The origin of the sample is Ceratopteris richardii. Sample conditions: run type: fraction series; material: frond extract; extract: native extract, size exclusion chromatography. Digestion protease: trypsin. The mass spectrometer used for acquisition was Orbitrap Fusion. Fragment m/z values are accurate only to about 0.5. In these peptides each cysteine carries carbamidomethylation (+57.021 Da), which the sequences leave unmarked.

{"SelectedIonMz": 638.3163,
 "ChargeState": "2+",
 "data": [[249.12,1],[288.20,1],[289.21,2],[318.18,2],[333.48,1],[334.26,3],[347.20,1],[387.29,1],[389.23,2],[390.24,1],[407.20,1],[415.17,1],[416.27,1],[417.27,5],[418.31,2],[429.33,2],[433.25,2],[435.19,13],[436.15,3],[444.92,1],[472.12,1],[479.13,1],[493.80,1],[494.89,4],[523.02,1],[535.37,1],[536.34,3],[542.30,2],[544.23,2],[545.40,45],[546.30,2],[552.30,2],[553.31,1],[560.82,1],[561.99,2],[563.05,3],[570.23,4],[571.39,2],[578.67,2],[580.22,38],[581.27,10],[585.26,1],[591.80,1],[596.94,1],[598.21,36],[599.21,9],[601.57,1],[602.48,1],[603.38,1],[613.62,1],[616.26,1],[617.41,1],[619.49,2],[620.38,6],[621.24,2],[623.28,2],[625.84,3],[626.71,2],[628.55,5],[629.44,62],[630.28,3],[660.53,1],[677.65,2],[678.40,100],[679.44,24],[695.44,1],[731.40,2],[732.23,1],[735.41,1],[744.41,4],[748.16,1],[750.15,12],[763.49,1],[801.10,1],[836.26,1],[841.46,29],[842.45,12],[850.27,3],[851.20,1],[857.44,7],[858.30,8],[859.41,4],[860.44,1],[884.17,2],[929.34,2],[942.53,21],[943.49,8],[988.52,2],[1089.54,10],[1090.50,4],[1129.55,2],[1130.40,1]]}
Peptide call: GEFTYPSFSLK (prob. 0.99)
Theoretical neutral mass: 1274.6183 Da
Explained intensity: 74%
Bond coverage: 6 of 10
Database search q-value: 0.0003
Protein: GDSL esterase/lipase (KP509_35G066200, A0A8T2QHL0)
Location: 446-456
Measured neutral mass: 1274.618 Da
Fragment annotation: 678.40 = y6, 629.44 = precursor-H2O^2, 545.40 = y9^2, 580.22 = b5-H2O, 598.21 = b5, 841.46 = y7, 679.44 = y6 13C, 942.53 = y8, 435.19 = b4, 842.45 = y7 13C, 1089.54 = y9, 599.21 = b5 13C, 943.49 = y8 13C, 417.27 = b4-H2O, 1090.50 = y9 13C, 570.23 = a5, 334.26 = b3, 436.15 = b4 13C, 1129.55 = b10, 929.34 = b8, 988.52 = a9, 1130.40 = b10 13C